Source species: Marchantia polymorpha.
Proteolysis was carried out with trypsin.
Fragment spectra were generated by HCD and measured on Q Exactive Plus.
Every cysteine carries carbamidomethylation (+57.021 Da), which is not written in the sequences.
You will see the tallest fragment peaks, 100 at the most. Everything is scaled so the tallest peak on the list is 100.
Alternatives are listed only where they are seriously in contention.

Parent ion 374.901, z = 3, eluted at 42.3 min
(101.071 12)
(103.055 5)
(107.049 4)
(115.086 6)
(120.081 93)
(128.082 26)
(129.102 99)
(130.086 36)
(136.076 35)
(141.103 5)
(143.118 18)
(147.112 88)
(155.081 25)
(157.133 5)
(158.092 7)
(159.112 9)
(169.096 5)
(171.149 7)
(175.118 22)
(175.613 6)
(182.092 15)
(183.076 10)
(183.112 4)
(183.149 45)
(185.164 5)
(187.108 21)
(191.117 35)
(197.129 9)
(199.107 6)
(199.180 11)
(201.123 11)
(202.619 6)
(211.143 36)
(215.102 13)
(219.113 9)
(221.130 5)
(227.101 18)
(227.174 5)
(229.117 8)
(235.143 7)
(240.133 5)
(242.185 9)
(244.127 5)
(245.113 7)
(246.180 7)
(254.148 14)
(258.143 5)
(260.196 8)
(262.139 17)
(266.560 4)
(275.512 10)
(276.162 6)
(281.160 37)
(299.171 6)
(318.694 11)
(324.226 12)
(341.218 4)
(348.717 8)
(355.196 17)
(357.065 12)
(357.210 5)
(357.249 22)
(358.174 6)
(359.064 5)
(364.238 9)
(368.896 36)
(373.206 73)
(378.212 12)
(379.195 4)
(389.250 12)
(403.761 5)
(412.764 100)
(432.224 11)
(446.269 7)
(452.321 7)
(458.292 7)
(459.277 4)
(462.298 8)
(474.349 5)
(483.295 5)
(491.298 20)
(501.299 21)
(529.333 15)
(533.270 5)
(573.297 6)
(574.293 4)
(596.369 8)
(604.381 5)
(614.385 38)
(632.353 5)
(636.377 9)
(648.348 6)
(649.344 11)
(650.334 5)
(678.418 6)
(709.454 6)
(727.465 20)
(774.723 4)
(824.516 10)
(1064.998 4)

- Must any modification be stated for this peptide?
  No, nothing to report.

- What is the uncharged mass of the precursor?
  Taking the proton mass 1.00728 off the m/z and then multiplying by 3 gives 1121.681 Da.

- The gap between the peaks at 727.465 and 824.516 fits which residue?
  Gap 97.051: proline (P), residue mass 97.053.

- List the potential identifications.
  QAVPLLKPEK
Confidence in the match: 0.99

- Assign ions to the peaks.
  - 147.112: y1+
- 373.206: y3+
- 187.108: y3++
- 501.299: y4+
- 614.385: y5+
- 727.465: y6+
- 364.238: y6++
- 824.516: y7+
- 412.764: y7++
- 275.512: y7+++
- 462.298: y8++
- 299.171: b3+
- 129.102: y1-H2O+
- 130.086: y1-NH3+
- 258.143: y2-H2O+
- 355.196: y3-H2O+
- 483.295: y4-H2O+
- 596.369: y5-H2O+
- 709.454: y6-H2O+
- 403.761: y7-H2O++
- 182.092: b2-H2O+
- 183.076: b2-NH3+
- 281.160: b3-H2O+
- 378.212: b4-H2O+
- 379.195: b4-NH3+
- 491.298: b5-H2O+
- 604.381: b6-H2O+
- 101.071: a1+
- 368.896: precursor-H2O+++
- 183.149: int(PL-CO)
- 197.129: int(VP)
- 199.107: int(PE-CO)
- 199.180: int(LL-CO)
- 211.143: int(PL)
- 227.101: int(PE)
- 227.174: int(LL)
- 242.185: int(LK)
- 324.226: int(PLL)
- 452.321: int(PLLK)
- 678.418: int(PLLKPE)